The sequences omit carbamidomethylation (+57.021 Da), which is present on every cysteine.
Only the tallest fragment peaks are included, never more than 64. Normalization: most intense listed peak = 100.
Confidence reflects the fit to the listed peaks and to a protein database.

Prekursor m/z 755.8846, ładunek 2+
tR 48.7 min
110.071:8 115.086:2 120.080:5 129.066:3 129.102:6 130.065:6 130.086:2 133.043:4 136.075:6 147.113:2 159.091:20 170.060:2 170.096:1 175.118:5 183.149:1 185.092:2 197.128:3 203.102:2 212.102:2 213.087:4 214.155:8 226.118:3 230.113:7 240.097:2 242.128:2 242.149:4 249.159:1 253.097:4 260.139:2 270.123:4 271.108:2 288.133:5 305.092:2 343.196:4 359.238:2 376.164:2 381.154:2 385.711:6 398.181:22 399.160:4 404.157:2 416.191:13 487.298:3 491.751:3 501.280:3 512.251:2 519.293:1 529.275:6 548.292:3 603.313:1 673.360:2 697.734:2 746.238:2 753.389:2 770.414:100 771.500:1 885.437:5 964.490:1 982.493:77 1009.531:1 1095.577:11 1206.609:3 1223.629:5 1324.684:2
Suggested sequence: WTQLPDPGEQLAR 0.99
Modifications: none; Formula: C67H103N19O21; Explained intensity: 80%; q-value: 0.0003; Residues whose order the peaks leave open: G8-E9, L11-A12
What each peak is:
110.071:8[unassigned] 115.086:2[unassigned] 120.080:5[unassigned] 129.066:3[unassigned] 129.102:6[unassigned] 130.065:6[unassigned] 130.086:2[unassigned] 133.043:4[unassigned] 136.075:6[unassigned] 147.113:2[unassigned] 159.091:20[imm(W)] 170.060:2[unassigned] 170.096:1[unassigned] 175.118:5[y1] 183.149:1[unassigned] 185.092:2[int(PD-CO)] 197.128:3[unassigned] 203.102:2[unassigned] 212.102:2[int(TQ-H2O)] 213.087:4[int(PD)] 214.155:8[int(QL-CO)] 226.118:3[unassigned] 230.113:7[int(TQ)] 240.097:2[unassigned] 242.128:2[unassigned] 242.149:4[int(QL)] 249.159:1[unassigned] 253.097:4[unassigned] 260.139:2[a2] 270.123:4[b2-H2O] 271.108:2[unassigned] 288.133:5[b2] 305.092:2[unassigned] 343.196:4[int(TQL)] 359.238:2[y3] 376.164:2[unassigned] 381.154:2[unassigned] 385.711:6[y7²⁺] 398.181:22[b3-H2O] 399.160:4[unassigned] 404.157:2[unassigned] 416.191:13[b3] 487.298:3[y4] 491.751:3[y9²⁺] 501.280:3[a4] 512.251:2[b4-NH3] 519.293:1[unassigned] 529.275:6[b4] 548.292:3[y10²⁺] 603.313:1[y11-H2O²⁺] 673.360:2[y6] 697.734:2[unassigned] 746.238:2[unassigned] 753.389:2[y7-NH3] 770.414:100[y7] 771.500:1[unassigned] 885.437:5[y8] 964.490:1[y9-H2O] 982.493:77[y9] 1009.531:1[unassigned] 1095.577:11[y10] 1206.609:3[y11-NH3] 1223.629:5[y11] 1324.684:2[y12]

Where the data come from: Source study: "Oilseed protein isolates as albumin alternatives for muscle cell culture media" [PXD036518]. The sample was digested using trypsin. Fragmentation by HCD; spectra measured on Orbitrap Exploris 480.